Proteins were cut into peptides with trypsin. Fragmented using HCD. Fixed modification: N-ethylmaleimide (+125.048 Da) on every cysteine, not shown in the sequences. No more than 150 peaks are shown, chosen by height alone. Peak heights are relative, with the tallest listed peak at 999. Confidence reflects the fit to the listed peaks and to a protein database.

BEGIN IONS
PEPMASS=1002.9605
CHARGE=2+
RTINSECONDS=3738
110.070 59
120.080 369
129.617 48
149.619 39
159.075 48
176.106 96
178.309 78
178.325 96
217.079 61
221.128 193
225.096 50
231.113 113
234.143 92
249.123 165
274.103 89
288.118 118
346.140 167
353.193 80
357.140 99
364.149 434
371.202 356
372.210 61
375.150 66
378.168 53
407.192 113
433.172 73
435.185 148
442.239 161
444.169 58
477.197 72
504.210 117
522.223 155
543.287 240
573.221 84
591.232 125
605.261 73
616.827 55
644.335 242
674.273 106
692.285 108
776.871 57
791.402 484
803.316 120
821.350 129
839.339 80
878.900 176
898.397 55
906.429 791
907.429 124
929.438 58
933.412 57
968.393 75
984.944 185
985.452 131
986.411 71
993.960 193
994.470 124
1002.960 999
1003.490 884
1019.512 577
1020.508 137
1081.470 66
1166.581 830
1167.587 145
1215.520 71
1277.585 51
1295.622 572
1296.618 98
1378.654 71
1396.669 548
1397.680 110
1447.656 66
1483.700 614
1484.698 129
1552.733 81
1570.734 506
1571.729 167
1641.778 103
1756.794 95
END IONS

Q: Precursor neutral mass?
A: The neutral mass is 2003.906 Da, from (m/z − 1.00728) × 2.

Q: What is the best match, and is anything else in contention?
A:
1. FTDASSTEFIDFTTAHSK, 0.99

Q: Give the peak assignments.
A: parent++ (1002.96); y10 (1166.58); y8 (906.43); y13 (1483.70); y9 (1019.51); y11 (1295.62); y12 (1396.67); y14 (1570.73); y7 (791.40); b3 (364.15); F immonium (120.08); y3 (371.20); y6 (644.34); y5 (543.29); a2 (221.13); parent-H2O++ (993.96); y16++ (878.90); b3-H2O (346.14); y14 M+1 (1571.73); b2 (249.12); y4 (442.24); b5 (522.22); b4 (435.19); y10 M+1 (1167.59); y9 M+1 (1020.51); y13 M+1 (1484.70); parent-H2O++ M+1 (994.47); y8 M+1 (907.43); int. TDA (288.12); b5-H2O (504.21); b2-H2O (231.11); a4 (407.19); y12 M+1 (1397.68); b7-H2O (692.29); y15 (1641.78); y11 M+1 (1296.62); y16 (1756.79); y2 (234.14); int. DAS (274.10); y14-H2O (1552.73); y3-H2O (353.19); b8 (839.34); b9-H2O (968.39); y12-H2O (1378.65); b9 (986.41); int. TDAS (375.15); int. TD (217.08); H immonium (110.07); y14-H2O++ (776.87); int. TEF (378.17); int. HS (225.10); int. AS (159.08)

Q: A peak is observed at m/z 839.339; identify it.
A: m/z 839.339 is b8: the first 8 residues (FTDASSTE), charge 1+.